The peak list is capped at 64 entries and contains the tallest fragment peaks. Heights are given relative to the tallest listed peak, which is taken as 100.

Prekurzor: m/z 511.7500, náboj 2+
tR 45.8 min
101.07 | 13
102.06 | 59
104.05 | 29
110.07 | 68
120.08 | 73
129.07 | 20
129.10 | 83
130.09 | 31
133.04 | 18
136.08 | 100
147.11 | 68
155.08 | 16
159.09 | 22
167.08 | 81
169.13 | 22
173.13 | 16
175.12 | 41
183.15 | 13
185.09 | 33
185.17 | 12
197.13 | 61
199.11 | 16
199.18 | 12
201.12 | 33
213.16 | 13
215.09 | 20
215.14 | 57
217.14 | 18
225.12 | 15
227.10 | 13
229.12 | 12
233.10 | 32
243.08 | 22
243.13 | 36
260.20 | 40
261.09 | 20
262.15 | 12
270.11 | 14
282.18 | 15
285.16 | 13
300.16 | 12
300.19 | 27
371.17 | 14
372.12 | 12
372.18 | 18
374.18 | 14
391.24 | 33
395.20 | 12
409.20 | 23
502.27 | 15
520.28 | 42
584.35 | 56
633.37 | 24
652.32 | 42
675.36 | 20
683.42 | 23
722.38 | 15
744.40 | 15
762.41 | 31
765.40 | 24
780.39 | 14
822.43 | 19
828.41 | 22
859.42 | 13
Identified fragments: 102.06 (a1), 104.05 (immonium M), 129.10 (y1-18), 130.09 (y1-17), 147.11 (y1), 233.10 (a2), 243.08 (b2-18), 260.20 (y2), 261.09 (b2), 372.12 (b3-18), 372.18 (int EIE), 374.18 (int MEI), 391.24 (y3), 502.27 (y4-18), 520.28 (y4), 633.37 (y5), 744.40 (y6-18), 762.41 (y6)
Best hit: EMEIEMLK (prob. 99%)
Modifications: none
Formula: C43H75N9O15S2
Monoisotopic mass: 1021.4824 Da
Precursor mass error: +3.0 ppm
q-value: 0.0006
From protein: Optineurin-like isoform X1 (LOC116301237, A0A6P8IH05)
Residues: 364-371
Stretches of unproven order: E1-M2

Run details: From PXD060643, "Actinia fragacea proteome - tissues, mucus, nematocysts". Organism(s): Actinia fragacea. Experimental condition: extract: SDT buffer protein extract, trypsin digest. The digestion used trypsin. Instrument: Q Exactive HF (fragmentation by HCD).